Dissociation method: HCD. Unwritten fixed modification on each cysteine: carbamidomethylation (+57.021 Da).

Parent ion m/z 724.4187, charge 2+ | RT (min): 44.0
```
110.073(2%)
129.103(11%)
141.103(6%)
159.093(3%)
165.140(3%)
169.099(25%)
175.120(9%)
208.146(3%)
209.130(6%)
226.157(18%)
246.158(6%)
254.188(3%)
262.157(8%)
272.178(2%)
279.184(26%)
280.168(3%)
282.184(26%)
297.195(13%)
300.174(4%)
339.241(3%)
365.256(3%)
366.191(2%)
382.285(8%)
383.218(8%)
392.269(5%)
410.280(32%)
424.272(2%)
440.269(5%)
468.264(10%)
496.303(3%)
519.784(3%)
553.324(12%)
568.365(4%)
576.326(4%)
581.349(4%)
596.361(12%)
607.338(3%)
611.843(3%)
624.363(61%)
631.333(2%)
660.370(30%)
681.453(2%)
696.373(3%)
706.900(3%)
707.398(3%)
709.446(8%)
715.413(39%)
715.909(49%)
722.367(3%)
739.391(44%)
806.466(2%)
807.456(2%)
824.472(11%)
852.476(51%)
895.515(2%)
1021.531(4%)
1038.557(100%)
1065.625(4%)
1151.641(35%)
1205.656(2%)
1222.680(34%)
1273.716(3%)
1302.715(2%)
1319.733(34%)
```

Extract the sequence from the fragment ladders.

With m/z 724.4187 and charge 2+, the precursor has a neutral mass of 1446.823 Da.

y ions, from the C-terminus, starting at water plus a proton (19.018):
y1 175.120: +156.102 = R
y2 246.158: +71.038 = A
y3 383.218: +137.060 = H
y4 496.303: +113.085 = L/I
y5 553.324: +57.021 = G
y6 624.363: +71.039 = A
y7 739.391: +115.028 = D
y8 852.476: +113.085 = L/I
y9 1038.557: +186.081 = W
y10 1151.641: +113.084 = L/I
y11 1222.680: +71.039 = A
y12 1319.733: +97.053 = P
MH+ minus the last y ion: 128.10 = K

b series from the N-terminal end, starting value H+ (1.007):
b2 226.157: +225.150 = a gap that could be K + P
b3 297.195: +71.038 = A
b4 410.280: +113.085 = L/I
b5 596.361: +186.081 = W
b6 709.446: +113.085 = L/I
b7 824.472: +115.026 = D
b8 895.515: +71.043 = A
b10 1065.625: +170.110 = a gap that could be A + V, or G + L/I
b12 1273.716: +208.091 = a gap that could be A + H
MH+ - H2O - last b ion: 156.10 = R

The matched sequence, KPAIWLDAGIHAR, has a theoretical mass of 1446.810 Da. Telling L from I takes more than these masses.

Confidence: very high
Peak identities:
110.073 Imm-H
141.103 PA-CO internal
159.093 Imm-W
169.099 PA internal
175.120 y1
208.146 b2-H2O
209.130 b2-NH3
226.157 b2
246.158 y2
272.178 IW-CO internal
279.184 b3-H2O
280.168 b3-NH3
282.184 PAI internal
297.195 b3
300.174 IW internal
366.191 y3-NH3
382.285 a4
383.218 y3
392.269 b4-H2O
410.280 b4
468.264 PAIW internal
496.303 y4
519.784 y9²⁺
553.324 y5
568.365 a5
576.326 y10²⁺
581.349 PAIWL internal
596.361 b5
607.338 y6-NH3
611.843 y11²⁺
624.363 y6
660.370 y12²⁺
681.453 a6
696.373 PAIWLD internal
709.446 b6
715.413 parent-H2O²⁺
715.909 parent-NH3²⁺
722.367 y7-NH3
739.391 y7
806.466 b7-H2O
824.472 b7
852.476 y8
895.515 b8
1021.531 y9-NH3
1038.557 y9
1065.625 b10
1151.641 y10
1205.656 y11-NH3
1222.680 y11
1273.716 b12
1302.715 y12-NH3
1319.733 y12